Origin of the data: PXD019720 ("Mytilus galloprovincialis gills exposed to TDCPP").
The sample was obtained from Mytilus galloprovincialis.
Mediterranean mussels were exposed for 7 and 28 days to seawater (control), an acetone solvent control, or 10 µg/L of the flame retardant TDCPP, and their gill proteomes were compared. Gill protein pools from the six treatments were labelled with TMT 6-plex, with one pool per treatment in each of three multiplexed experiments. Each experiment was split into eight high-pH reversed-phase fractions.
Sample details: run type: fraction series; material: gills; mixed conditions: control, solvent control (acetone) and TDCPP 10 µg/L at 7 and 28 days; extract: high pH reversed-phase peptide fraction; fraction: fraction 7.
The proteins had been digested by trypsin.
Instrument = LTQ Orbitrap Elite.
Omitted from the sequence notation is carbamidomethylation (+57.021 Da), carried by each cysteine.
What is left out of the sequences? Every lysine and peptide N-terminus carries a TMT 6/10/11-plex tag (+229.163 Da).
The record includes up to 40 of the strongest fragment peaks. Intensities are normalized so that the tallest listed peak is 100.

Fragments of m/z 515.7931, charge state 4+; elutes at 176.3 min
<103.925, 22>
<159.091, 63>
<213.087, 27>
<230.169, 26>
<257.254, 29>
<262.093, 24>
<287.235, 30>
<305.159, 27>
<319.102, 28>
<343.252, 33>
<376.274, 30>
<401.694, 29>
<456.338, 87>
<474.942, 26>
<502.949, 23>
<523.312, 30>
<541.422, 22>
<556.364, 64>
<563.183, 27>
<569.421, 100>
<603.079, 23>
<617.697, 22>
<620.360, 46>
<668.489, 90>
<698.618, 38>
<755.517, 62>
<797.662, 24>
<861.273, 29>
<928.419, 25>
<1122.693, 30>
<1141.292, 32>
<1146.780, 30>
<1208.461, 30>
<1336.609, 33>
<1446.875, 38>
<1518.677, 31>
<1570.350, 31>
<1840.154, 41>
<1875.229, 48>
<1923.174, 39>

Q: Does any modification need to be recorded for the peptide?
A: Yes, as follows: oxidation on M13.

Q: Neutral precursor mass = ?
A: Mass (neutral) 2059.143 Da, computed as (m/z − 1.00728) × 4.

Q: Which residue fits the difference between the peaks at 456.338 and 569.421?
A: The gap is 113.083, which matches leucine or isoleucine (L/I), residue mass 113.084.

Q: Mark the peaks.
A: 569.421 -> b3, 668.489 -> b4, 456.338 -> b2, 556.364 -> y3-CH4SO, 159.091 -> immonium W, 755.517 -> b5, 620.360 -> y3, 343.252 -> b1, 523.312 -> y2, 376.274 -> y1, 230.169 -> whole tag, 541.422 -> a3

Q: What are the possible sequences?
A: IILVSWSPDEAPM[Oxidation]K, 0.99

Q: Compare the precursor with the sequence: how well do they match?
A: Calc. m/z 515.7930, error +0.2 ppm.

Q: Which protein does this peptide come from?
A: Cofilin (MGAL_10B014486, A0A8B6CVU1), residues 90 to 103 (not unique: other genes encoding it, 2).